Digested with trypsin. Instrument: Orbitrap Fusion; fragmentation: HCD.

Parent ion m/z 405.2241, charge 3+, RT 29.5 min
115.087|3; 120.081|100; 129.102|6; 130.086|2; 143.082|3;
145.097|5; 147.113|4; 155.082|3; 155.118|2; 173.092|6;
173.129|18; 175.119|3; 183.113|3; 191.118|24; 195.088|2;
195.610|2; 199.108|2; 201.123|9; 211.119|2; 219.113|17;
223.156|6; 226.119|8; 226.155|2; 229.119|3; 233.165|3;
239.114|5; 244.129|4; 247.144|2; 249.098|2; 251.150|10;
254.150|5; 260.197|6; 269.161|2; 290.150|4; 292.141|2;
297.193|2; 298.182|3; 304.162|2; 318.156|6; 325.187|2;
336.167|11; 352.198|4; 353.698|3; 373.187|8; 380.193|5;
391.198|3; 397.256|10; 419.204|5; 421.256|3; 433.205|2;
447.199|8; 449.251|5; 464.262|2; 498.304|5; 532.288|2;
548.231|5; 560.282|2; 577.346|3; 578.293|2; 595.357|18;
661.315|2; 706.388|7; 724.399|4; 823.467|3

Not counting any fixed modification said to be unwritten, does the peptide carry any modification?
No modifications to list.

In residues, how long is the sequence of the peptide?
Peptide length = 11 residues.

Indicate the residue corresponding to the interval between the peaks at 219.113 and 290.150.
The residue matching the gap of 71.037 is alanine (A), residue mass 71.037.

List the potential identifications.
FAATVEPTHLK
Certainty: confident, 99%

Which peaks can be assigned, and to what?
147.11 [y1], 260.20 [y2], 397.26 [y3], 498.30 [y4], 595.36 [y5], 298.18 [y5(2+)], 724.40 [y6], 823.47 [y7], 219.11 [b2], 290.15 [b3], 391.20 [b4], 129.10 [y1-H2O], 130.09 [y1-NH3], 577.35 [y5-H2O], 706.39 [y6-H2O], 353.70 [y6-H2O(2+)], 373.19 [b4-H2O], 191.12 [a2], 115.09 [int(AA-CO)], 143.08 [int(AA)], 145.10 [int(AT-CO)], 155.08 [int(AT-H2O)], 173.09 [int(AT)], 173.13 [int(TV-CO)], 183.11 [int(TV-H2O)], 199.11 [int(PT)], 201.12 [int(TV)], 211.12 [int(TH-CO)], 223.16 [int(HL-CO)], 226.12 [int(AAT-H2O)], 229.12 [int(VE)], 239.11 [int(TH)], 244.13 [int(AAT)], 251.15 [int(HL)], 318.16 [int(PTH-H2O)], 336.17 [int(PTH)], 352.20 [int(THL)], 449.25 [int(PTHL)], 120.08 [imm. F]

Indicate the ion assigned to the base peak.
m/z 120.081: imm. F, the immonium ion of phenylalanine.

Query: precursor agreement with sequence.
Theory gives m/z 405.2240; the error is then +0.2 ppm.

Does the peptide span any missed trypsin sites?
None.

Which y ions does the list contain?
y1, y2, y3, y4, y5, y6 and y7.